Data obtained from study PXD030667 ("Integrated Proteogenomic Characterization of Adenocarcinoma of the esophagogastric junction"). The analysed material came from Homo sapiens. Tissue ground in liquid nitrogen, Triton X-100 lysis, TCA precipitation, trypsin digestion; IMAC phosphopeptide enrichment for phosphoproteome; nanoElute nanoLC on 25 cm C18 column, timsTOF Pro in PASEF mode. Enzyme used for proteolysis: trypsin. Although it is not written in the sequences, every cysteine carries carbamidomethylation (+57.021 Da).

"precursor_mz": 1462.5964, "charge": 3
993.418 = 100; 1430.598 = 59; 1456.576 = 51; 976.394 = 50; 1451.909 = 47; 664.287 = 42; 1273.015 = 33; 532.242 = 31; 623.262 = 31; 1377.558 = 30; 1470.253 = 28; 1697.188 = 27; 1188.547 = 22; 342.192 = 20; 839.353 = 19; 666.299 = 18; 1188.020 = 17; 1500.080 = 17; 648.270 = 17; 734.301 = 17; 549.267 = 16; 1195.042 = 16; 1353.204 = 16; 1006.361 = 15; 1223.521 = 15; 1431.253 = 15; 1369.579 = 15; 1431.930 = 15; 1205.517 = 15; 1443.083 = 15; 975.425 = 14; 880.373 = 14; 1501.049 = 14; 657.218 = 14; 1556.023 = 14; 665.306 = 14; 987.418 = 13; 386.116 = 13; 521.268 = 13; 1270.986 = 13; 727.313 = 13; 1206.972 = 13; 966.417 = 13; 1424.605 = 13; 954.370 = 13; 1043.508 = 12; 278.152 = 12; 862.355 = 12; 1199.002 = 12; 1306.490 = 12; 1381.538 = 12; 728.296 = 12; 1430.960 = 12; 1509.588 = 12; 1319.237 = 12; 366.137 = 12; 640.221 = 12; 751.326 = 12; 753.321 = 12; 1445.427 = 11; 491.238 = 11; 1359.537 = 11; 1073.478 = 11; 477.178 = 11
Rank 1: QSGLYDSQNPPTVNNCAQDRES[Phospho]PDGSYTEEQSQESEMK
Reliability: 45%
Other candidates: QSGLYDSQNPPTVNNCAQDRESPDGS[Phospho]YTEEQSQESEMK (confidence 15%); QSGLYDSQNPPTVNNCAQDRESPDGSYT[Phospho]EEQSQESEMK (confidence 15%); QSGLYDSQNPPTVNNCAQDRESPDGSY[Phospho]TEEQSQESEMK (confidence 10%)
Protein: Formin-binding protein 1 (FNBP1, Q96RU3)
Protein positions: 496-533
Taxon: Homo sapiens
Neutral mass: 4384.767 Da
Peak identities, taking the likeliest candidate: 278.152 is y2 | 521.268 is a5 | 532.242 is b5-NH3 | 549.267 is b5 | 623.262 is y5 | 664.287 is b6 | 734.301 is b7-NH3 | 751.326 is b7 | 862.355 is b8-NH3 | 966.417 is y8 | 975.425 is b9-H2O | 976.394 is b9-NH3 | 993.418 is b9 | 1006.361 is y17^2 | 1188.020 is b21^2 | 1377.558 is b24^2 | 1456.576 is precursor-H2O^3 | 1500.080 is y25^2 | 1697.188 is y29^2